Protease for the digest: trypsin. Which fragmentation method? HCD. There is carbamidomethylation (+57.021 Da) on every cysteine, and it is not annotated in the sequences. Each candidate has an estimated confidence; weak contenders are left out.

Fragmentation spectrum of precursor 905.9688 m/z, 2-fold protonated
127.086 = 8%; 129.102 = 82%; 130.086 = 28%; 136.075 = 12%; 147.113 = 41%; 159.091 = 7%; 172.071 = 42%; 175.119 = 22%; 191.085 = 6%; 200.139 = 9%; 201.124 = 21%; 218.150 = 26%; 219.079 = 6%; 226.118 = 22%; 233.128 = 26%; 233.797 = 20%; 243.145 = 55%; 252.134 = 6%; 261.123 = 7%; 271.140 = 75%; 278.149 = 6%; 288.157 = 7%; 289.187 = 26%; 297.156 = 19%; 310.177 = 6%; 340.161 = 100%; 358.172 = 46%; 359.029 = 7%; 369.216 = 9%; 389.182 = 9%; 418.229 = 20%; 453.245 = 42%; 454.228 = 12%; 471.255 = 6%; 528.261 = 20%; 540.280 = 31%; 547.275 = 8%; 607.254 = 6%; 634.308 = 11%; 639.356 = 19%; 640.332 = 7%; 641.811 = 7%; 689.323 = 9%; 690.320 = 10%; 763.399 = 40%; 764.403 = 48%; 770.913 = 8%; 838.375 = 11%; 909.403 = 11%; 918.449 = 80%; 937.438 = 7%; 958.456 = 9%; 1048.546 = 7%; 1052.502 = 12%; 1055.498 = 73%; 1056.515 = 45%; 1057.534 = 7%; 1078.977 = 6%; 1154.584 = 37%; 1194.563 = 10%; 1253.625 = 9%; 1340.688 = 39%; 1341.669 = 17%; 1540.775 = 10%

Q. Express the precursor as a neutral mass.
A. 1809.923 Da, found by subtracting 1.00728 from the m/z and multiplying the difference by 2.

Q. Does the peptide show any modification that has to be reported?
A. Yes, carbamylation on the N-terminus.

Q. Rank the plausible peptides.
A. (+43.01)-AGVSISVVHGNLSEEAAK [0.99]

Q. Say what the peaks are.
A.
- y1, 147.113
- y2, 218.150
- y3, 289.187
- y4, 418.229
- y5, 547.275
- y6, 634.308
- y9, 918.449
- y10, 1055.498
- y10²⁺, 528.261
- y11, 1154.584
- y12, 1253.625
- y13, 1340.688
- y15, 1540.775
- y15²⁺, 770.913
- b2, 172.071
- b3, 271.140
- b4, 358.172
- b5, 471.255
- y1-H2O, 129.102
- y1-NH3, 130.086
- y2-H2O, 200.139
- y2-NH3, 201.124
- b4-H2O, 340.161
- b5-H2O, 453.245
- b6-H2O, 540.280
- b7-H2O, 639.356
- a3, 243.145
- internal SIS, 288.157

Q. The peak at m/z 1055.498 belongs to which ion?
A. The peak at m/z 1055.498 is y10: the last 10 residues (HGNLSEEAAK), charge 1+.

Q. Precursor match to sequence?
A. By calculation the m/z is 905.9683, which means an error of +0.5 ppm.

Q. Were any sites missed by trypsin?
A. None were missed.